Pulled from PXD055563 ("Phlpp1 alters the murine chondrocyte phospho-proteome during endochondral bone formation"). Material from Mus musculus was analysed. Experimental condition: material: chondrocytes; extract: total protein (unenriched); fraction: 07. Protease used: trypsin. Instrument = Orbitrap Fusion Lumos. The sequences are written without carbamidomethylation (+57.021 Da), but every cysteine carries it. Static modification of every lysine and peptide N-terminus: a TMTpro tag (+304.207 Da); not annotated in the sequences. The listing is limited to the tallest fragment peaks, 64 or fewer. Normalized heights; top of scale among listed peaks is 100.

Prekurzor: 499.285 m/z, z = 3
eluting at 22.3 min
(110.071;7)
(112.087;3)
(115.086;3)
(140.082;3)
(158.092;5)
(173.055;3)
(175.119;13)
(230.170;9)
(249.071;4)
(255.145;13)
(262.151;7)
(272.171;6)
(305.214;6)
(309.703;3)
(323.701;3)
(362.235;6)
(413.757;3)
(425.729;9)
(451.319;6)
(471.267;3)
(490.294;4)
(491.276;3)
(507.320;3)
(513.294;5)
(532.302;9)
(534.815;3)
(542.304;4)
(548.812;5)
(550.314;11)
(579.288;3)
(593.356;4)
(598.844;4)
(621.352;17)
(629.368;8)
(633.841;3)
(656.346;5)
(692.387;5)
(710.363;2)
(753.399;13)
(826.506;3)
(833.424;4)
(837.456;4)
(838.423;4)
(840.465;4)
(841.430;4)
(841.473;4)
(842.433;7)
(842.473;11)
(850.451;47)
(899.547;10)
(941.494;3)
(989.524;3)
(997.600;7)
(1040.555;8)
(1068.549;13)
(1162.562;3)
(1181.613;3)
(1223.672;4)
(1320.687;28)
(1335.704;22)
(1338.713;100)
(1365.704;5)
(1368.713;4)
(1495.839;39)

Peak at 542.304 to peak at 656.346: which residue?
A difference of 114.042 is observed; it matches asparagine (N), residue mass 114.043.

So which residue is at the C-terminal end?
It is arginine (R).

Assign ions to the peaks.
- 175.119: y1 +R
- 272.171: y2 +P
- 471.267: y4 +AQ
- 542.304: y5 +A
- 656.346: y6 +N
- 753.399: y7 +P
- 850.451: y8 +P
- 425.729: y8 2+
- 362.235: b1 +G
- 490.294: b2 +Q
- 323.701: b3 2+ +R
- 513.294: b7 2+
- 548.812: b8 2+ +A
- 158.092: y1-NH3
- 255.145: y2-NH3
- 833.424: y8-NH3
- 989.524: y9-NH3
- 629.368: b3-NH3
- 1495.839: precursor
- 579.288: int. PPNAAQ
- 112.087: immonium R-NH3
- 305.214: tag ion

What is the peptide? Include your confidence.
#1 GQRPPNAAQPR | 99%

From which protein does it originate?
S-adenosylmethionine sensor upstream of mTORC1 (Samtor, Q8BXK4), residues 13 to 23.

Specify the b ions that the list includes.
b1, b2, b3, b7 and b8.